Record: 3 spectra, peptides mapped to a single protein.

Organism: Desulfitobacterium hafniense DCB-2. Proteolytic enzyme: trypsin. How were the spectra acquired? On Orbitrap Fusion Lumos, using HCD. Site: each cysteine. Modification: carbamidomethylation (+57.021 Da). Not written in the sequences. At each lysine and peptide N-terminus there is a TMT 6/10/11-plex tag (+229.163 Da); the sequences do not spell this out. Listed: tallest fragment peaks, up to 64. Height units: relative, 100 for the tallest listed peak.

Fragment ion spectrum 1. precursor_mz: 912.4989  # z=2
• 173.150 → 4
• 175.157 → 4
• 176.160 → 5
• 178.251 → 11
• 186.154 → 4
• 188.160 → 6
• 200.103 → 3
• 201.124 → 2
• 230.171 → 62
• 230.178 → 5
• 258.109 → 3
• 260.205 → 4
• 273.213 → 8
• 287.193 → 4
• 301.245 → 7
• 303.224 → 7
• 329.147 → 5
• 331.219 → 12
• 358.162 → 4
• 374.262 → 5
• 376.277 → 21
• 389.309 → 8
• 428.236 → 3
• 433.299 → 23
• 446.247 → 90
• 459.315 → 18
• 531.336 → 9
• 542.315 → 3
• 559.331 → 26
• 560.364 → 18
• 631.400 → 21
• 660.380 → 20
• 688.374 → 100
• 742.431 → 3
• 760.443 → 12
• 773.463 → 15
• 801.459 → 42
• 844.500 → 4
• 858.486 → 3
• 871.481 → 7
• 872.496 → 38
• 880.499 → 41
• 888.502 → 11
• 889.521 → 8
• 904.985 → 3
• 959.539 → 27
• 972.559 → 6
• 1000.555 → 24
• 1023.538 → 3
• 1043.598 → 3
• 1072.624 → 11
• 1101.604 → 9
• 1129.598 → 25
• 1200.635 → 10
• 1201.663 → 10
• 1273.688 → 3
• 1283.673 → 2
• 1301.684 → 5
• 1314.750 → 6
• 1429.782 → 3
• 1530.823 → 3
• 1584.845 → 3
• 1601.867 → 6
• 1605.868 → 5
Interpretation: TDIEIAQEATM[Oxidation]K 99%
What each peak is: 376.277 [y1], 1023.538 [y7], 331.219 [b1], 446.247 [b2], 559.331 [b3], 688.374 [b4], 801.459 [b5], 872.496 [b6], 1000.555 [b7], 1129.598 [b8], 1200.635 [b9], 1301.684 [b10], 459.315 [y2-64], 560.364 [y3-64], 631.400 [y4-64], 760.443 [y5-64], 888.502 [y6-64], 959.539 [y7-64], 1072.624 [y8-64], 1201.663 [y9-64], 1314.750 [y10-64], 1429.782 [y11-64], 428.236 [b2-18], 1283.673 [b10-18], 303.224 [a1], 531.336 [a3], 660.380 [a4], 773.463 [a5], 844.500 [a6], 972.559 [a7], 1101.604 [a8], 1273.688 [a10], 880.499 [parent-64^2+], 200.103 [internal-AQ], 258.109 [internal-QE], 329.147 [internal-AQE], 358.162 [internal-DIE], 230.171 [whole tag]

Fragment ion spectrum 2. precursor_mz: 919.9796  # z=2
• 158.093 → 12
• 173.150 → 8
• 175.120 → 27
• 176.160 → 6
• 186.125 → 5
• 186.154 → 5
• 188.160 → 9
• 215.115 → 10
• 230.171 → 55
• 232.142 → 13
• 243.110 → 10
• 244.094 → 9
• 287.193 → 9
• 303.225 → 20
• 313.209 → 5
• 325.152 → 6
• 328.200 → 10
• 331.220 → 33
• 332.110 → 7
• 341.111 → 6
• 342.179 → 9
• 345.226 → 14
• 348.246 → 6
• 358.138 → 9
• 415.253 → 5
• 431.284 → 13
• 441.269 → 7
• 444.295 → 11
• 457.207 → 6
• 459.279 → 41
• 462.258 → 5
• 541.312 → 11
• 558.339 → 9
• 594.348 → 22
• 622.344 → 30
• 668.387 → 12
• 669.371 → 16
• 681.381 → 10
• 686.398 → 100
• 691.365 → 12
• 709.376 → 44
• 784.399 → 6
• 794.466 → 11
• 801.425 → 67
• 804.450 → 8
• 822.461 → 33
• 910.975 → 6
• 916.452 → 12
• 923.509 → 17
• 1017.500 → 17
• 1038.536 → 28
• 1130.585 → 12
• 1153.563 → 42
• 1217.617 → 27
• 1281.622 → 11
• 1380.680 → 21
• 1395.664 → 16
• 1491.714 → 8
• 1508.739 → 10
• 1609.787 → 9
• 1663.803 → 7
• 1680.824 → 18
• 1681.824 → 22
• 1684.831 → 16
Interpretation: TQYSLTDDQNVLGR 99%
What each peak is: 175.120 [y1], 232.142 [y2], 345.226 [y3], 444.295 [y4], 558.339 [y5], 686.398 [y6], 801.425 [y7], 916.452 [y8], 1017.500 [y9], 1130.585 [y10], 1217.617 [y11], 1380.680 [y12], 1508.739 [y13], 331.220 [b1], 459.279 [b2], 622.344 [b3], 709.376 [b4], 822.461 [b5], 923.509 [b6], 1038.536 [b7], 1153.563 [b8], 1281.622 [b9], 1395.664 [b10], 158.093 [y1-17], 215.115 [y2-17], 328.200 [y3-17], 541.312 [y5-17], 669.371 [y6-17], 784.399 [y7-17], 1491.714 [y13-17], 441.269 [b2-18], 691.365 [b4-18], 804.450 [b5-18], 303.225 [a1], 431.284 [a2], 594.348 [a3], 681.381 [a4], 794.466 [a5], 910.975 [parent-18^2+], 243.110 [internal-QN], 244.094 [internal-DQ], 332.110 [internal-TDD], 342.179 [internal-QNV], 358.138 [internal-DQN], 457.207 [internal-DQNV], 230.171 [whole tag]

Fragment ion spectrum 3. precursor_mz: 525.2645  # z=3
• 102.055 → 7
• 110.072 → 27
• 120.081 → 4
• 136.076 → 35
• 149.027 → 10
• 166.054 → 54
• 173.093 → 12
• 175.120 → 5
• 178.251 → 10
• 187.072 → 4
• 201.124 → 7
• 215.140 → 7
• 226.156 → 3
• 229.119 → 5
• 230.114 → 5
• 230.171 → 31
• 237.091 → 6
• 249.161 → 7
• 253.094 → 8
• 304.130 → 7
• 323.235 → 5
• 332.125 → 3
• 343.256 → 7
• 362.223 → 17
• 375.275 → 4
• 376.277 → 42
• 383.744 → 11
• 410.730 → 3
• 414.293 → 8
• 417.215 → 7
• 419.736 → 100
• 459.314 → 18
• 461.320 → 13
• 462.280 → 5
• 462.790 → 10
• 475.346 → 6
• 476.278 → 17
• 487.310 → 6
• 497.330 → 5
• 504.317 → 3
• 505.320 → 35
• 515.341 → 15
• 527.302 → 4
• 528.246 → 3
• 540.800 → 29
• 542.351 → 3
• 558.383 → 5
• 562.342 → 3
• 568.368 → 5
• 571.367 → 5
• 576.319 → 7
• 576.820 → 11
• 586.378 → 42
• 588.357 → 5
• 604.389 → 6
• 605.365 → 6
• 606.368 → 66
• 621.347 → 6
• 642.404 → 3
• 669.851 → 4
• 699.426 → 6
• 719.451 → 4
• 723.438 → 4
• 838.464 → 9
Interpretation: AITAHDLEAEGAM[Oxidation] 98%
What each peak is: 166.054 [y1], 237.091 [y2], 414.293 [b2], 515.341 [b3], 586.378 [b4], 723.438 [b5], 362.223 [b5^2+], 838.464 [b6], 419.736 [b6^2+], 476.278 [b7^2+], 540.800 [b8^2+], 576.319 [b9^2+], 173.093 [y2-64], 230.114 [y3-64], 497.330 [b3-18], 568.368 [b4-18], 410.730 [b6-18^2+], 558.383 [a4], 187.072 [internal-EG], 201.124 [internal-DL-28], 215.140 [internal-IT], 229.119 [internal-DL], 253.094 [internal-HD], 102.055 [E immonium], 110.072 [H immonium], 230.171 [whole tag]

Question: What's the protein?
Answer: Formate--tetrahydrofolate ligase 1 (fhs1, Q251P8).

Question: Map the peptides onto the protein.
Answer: TDIEIAQEATMK (3-14), AITAHDLEAEGAM (232-244), TQYSLTDDQNVLGR (489-502).

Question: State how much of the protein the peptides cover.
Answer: 7% of the sequence (39 out of 556 residues).